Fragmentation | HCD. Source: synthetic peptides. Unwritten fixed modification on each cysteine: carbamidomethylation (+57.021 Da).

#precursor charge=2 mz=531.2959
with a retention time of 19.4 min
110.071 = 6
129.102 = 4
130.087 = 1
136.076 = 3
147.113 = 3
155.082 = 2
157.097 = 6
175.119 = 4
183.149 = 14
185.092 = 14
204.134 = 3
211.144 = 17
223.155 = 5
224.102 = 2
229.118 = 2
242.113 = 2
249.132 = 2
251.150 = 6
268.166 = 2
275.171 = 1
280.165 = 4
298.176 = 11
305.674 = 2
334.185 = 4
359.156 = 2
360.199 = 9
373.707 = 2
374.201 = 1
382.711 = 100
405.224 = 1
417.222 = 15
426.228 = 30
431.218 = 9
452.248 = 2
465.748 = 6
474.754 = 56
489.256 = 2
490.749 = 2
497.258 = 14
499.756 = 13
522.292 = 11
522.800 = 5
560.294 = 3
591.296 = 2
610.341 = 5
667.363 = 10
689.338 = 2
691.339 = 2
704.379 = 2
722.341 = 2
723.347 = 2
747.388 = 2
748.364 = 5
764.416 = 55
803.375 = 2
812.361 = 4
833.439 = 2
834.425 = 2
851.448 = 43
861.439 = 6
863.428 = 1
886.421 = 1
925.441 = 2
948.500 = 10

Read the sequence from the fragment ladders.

The precursor sits at m/z 531.2959 with charge 2+, so the neutral mass is 1060.577 Da.

y ladder from the C-terminus, baseline water + proton = 19.018:
y1 175.119: +156.101 = R
y3 360.199: +185.080 = perhaps A + N, or G + Q (order unknown)
y4 497.258: +137.059 = H
y5 610.341: +113.083 = L/I
y6 667.363: +57.022 = G
y7 764.416: +97.053 = P
y8 851.448: +87.032 = S
y9 948.500: +97.052 = P
Delta mass, final y ion to intact peptide (MH+): 113.08 = L/I

Series: b; read from: N-terminus; start: a proton (1.007):
b2 211.144: +210.137 = perhaps L/I + P (order unknown)
b3 298.176: +87.032 = S
b5 452.248: +154.072 = perhaps G + P (order unknown)

From these steps alone: LPSPGLH<gap 185.080>R. L stands for leucine or isoleucine, which have the same mass.

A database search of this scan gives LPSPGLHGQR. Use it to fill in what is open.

185.080 Da is GQ, whose residues add up to 185.080.
Total: 1060.578 Da calculated, 1060.577 Da from the precursor.

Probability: 99%
Annotated peaks: {"382.71": "y7^2", "474.75": "y9^2", "764.42": "y7", "851.45": "y8", "426.23": "y8^2", "211.14": "b2", "417.22": "y8-18^2", "497.26": "y4", "183.15": "a2", "185.09": "int(PS)", "298.18": "b3", "522.29": "precursor-18^2", "667.36": "y6", "948.50": "y9", "360.20": "y3", "465.75": "y9-18^2", "157.10": "int(PS-28)", "110.07": "Imm-H", "251.15": "int(LH)", "223.16": "int(LH-28)", "610.34": "y5", "334.19": "y6^2", "280.17": "b3-18", "175.12": "y1", "268.17": "int(PGL)", "242.11": "int(SPG)", "833.44": "y8-18", "834.43": "y8-17", "747.39": "y7-17", "305.67": "y5^2", "224.10": "int(SPG-18)", "452.25": "b5", "155.08": "int(PG)", "374.20": "y7-17^2", "405.22": "int(PGLH)"}